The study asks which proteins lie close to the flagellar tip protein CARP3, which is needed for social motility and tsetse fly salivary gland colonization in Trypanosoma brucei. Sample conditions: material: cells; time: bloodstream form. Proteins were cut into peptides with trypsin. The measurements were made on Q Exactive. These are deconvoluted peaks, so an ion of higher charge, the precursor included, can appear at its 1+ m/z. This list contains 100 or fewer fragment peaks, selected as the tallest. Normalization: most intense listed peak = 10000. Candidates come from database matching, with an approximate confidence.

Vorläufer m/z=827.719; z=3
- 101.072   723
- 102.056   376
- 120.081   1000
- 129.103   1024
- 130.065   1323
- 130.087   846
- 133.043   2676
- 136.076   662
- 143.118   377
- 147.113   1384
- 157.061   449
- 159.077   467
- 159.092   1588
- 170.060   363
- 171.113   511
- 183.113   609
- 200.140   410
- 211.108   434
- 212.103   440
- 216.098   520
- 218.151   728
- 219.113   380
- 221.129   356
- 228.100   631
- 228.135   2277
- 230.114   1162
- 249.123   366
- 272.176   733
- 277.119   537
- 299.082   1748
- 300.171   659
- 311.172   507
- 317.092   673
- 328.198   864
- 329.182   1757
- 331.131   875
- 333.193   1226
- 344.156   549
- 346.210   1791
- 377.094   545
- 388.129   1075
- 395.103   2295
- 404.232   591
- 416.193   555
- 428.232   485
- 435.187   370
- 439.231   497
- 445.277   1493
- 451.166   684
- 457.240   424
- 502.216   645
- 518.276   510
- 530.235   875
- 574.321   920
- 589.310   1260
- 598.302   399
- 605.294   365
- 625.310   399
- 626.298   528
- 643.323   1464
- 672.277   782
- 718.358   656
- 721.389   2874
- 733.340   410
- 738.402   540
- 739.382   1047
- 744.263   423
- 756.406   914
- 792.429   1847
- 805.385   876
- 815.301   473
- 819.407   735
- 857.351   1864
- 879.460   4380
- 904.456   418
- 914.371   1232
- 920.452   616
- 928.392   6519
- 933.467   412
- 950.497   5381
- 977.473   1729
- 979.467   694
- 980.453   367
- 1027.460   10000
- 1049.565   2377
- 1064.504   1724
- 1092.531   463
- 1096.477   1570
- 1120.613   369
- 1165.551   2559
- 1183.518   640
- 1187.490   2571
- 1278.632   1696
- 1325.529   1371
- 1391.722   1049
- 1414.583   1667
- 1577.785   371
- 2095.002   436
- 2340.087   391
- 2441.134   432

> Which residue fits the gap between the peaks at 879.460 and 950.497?
The residue mass of alanine (A) is 71.037, which matches the gap of 71.037.

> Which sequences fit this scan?
IPMC(+57.02)PEEAVC(+57.02)SSAVASAFEVQAK
ID confidence: 99%

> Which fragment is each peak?
147.113 (y1), 218.151 (y2), 346.210 (y3), 445.277 (y4), 574.321 (y5), 721.389 (y6), 792.429 (y7), 879.460 (y8), 950.497 (y9), 1049.565 (y10), 502.216 (b4), 857.351 (b7), 928.392 (b8), 1027.460 (b9), 1187.490 (b10), 129.103 (y1-H2O), 130.087 (y1-NH3), 200.140 (y2-H2O), 328.198 (y3-H2O), 329.182 (y3-NH3), 933.467 (y9-NH3), 1414.583 (b13-H2O), 143.118 (int AV-CO), 159.077 (int SA), 171.113 (int AV), 212.103 (int ASA-H2O), 219.113 (int AF), 228.135 (int VQ), 230.114 (int ASA), 249.123 (int FE-CO), 277.119 (int FE), 435.187 (int SAFE), 101.072 (Q immonium), 102.056 (E immonium), 120.081 (F immonium), 133.043 (C(cam) immonium)

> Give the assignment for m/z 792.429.
Assignment for m/z 792.429: y7, i.e. the last 7 residues (AFEVQAK), charge 1+.

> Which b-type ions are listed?
b4, b7, b8, b9 and b10.

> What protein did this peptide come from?
Pyruvate kinase 1 (PYK1, P30615), residues 373 to 395 (other genes whose proteins hold it: 1).

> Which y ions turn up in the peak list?
y1, y2, y3, y4, y5, y6, y7, y8, y9 and y10.